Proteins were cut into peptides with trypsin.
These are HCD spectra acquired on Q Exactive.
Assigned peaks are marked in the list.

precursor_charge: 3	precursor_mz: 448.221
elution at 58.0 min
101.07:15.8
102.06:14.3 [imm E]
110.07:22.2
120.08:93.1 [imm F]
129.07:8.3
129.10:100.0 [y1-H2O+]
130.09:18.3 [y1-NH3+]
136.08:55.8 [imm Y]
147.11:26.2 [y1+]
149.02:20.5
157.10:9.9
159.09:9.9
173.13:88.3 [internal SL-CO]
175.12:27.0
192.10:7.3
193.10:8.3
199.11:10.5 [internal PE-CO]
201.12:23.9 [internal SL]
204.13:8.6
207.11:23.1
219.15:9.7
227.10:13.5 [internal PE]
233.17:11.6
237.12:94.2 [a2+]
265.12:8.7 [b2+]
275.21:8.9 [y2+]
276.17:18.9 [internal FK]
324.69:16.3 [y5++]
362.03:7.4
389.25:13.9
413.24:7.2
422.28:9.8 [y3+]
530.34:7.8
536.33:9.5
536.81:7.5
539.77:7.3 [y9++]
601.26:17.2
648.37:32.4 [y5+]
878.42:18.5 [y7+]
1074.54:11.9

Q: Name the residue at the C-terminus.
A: Lysine, K.

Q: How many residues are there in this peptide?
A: 11 residues.

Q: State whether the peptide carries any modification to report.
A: Nope.

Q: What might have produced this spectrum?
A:
1) TYSLDDPEFKK | 0.99